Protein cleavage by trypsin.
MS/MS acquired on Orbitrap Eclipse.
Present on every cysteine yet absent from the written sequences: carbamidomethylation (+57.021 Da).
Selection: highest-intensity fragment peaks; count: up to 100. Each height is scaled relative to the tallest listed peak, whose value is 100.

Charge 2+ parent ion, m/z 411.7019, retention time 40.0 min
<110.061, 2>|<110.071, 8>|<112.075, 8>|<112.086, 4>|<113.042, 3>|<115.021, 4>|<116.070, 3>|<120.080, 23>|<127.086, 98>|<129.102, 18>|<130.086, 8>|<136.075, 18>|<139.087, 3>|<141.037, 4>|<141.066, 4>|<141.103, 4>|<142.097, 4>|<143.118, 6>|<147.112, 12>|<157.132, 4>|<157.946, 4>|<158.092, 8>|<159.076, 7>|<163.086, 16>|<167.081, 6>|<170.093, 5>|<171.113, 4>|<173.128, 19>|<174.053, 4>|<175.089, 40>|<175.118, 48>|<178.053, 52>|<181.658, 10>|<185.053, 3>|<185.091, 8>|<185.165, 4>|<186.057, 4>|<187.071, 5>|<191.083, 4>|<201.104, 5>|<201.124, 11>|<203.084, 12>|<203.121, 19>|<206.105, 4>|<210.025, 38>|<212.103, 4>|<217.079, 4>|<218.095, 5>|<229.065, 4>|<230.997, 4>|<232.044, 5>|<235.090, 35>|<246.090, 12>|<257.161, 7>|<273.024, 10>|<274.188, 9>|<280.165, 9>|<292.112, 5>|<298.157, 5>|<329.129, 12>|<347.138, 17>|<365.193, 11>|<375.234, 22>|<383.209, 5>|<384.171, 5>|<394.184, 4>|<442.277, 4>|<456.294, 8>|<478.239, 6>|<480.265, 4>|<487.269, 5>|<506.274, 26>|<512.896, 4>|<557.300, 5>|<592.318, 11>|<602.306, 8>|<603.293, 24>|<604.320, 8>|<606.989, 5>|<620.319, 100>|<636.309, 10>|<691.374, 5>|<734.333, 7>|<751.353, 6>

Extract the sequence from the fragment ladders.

Precursor neutral mass is 821.389 Da (m/z 411.7019, charge state 2+).

Beginning at water plus a proton (19.018), read the y ions from the C-terminus:
y1 175.118: +156.100 = R
y2 274.188: +99.070 = V
y3 375.234: +101.046 = T
y4 506.274: +131.040 = M
y5 620.319: +114.045 = N
y6 751.353: +131.034 = M
Whole peptide (MH+) minus the last y ion: 71.04 = A

Calculated mass 821.389 Da; matched peptide AMNMTVR.

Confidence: very strong, 99%
Matched peaks: y1+ (175.118), y2+ (274.188), y3+ (375.234), y4+ (506.274), y5+ (620.319), y6+ (751.353), b2+ (203.084), y1-NH3+ (158.092), y2-NH3+ (257.161), y5-H2O+ (602.306), y5-NH3+ (603.293), y6-NH3+ (734.333), a2+ (175.089), int NMT-H2O (329.129), int NMT (347.138), immonium R-NH3 (112.086)